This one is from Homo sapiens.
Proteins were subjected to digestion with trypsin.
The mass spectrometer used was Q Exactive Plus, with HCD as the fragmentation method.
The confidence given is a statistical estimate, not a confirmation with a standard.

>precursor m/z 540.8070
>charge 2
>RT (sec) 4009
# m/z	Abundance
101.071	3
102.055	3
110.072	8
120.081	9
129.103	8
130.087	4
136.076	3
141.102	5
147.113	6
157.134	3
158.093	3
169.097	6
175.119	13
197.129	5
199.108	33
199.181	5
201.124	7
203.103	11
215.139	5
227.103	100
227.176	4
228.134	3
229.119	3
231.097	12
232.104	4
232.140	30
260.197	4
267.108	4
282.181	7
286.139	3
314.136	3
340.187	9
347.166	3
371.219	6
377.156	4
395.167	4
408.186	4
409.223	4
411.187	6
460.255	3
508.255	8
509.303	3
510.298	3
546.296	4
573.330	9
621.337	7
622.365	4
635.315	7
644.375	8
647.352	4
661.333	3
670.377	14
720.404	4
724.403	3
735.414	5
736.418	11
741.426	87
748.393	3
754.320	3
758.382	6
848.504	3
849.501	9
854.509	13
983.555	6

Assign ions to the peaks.
227.10 (b2+), 741.43 (y7+), 199.11 (a2+), 232.14 (y2+), 175.12 (y1+), 854.51 (y8+), 340.19 (b3+), 573.33 (y5+), 644.38 (y6+), 201.12 (internal LD-CO), 282.18 (internal IPA), 983.56 (y9+), 371.22 (y7++), 169.10 (internal PA), 199.18 (internal LL-CO), 141.10 (internal PA-CO), 227.18 (internal LL), 229.12 (internal LD), 724.40 (y7-NH3+), 460.26 (y4+), 158.09 (y1-NH3+), 102.06 (imm(E)), 286.14 (internal LDG), 347.17 (y3+)

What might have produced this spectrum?
PEIPALLDGR [high, 99%]

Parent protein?
Fatty acid synthase (FASN, P49327), residues 364 to 373.

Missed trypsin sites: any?
Count: 0.

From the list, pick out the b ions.
b2 and b3.

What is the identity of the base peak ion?
The ion observed at m/z 227.103 is b2+. It represents the first 2 residues (PE), charge 1+.